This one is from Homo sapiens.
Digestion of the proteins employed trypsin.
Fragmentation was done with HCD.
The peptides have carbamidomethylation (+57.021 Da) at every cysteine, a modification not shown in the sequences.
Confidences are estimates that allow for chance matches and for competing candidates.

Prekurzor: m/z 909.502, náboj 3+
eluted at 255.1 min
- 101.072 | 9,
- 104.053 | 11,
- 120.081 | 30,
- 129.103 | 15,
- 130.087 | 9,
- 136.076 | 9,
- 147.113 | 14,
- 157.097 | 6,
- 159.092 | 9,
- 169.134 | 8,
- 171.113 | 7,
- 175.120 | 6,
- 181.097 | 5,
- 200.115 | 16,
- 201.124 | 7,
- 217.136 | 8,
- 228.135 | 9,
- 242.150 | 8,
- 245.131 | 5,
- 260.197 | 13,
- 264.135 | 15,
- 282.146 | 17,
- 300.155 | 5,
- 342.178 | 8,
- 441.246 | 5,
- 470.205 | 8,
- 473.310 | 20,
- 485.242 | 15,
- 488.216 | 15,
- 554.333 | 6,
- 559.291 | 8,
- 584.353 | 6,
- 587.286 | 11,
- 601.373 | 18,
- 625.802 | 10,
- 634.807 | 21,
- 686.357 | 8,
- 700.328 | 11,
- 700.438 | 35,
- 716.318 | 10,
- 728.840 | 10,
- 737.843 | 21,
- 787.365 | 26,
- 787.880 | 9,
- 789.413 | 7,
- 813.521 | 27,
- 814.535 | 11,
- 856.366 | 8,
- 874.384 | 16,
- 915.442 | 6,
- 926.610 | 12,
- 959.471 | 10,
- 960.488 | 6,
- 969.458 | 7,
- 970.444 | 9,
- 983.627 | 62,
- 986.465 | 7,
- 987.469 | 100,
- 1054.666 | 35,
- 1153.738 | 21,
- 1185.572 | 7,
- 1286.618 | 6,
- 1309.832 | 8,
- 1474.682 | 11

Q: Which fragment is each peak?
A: y1 at 147.113, y2 at 260.197, y4 at 473.310, y5 at 601.373, y6 at 700.438, y7 at 813.521, y8 at 926.610, y9 at 983.627, y10 at 1054.666, y11 at 1153.738, y13 at 1309.832, b1 at 200.115, b6 at 716.318, b8 at 874.384, b9 at 987.469, b11 at 1185.572, b12 at 1286.618, b14 at 1474.682, b14++ at 737.843, y1-H2O at 129.103, y1-NH3 at 130.087, b9-H2O at 969.458, b9-NH3 at 970.444, b12-H2O++ at 634.807, b13-H2O++ at 700.328, b14-H2O++ at 728.840, a9 at 959.471, internal GV at 157.097, internal VA at 171.113, internal SL at 201.124, internal VQ at 228.135, internal AGI at 242.150, internal PTT-H2O at 282.146, internal PTT at 300.155, internal VQN at 342.178, internal VQNV at 441.246, internal PTTMG at 488.216, internal PTTMGV at 587.286, immonium Q at 101.072, immonium M at 104.053

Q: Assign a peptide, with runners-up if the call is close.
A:
#1 (carb)-REGVCAASLPTTMGVVAGILVQNVLK 99%

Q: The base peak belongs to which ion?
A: m/z 987.469 is b9: the first 9 residues (REGVCAASL), charge 1+.

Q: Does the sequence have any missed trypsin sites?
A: 1 skipped, after R1.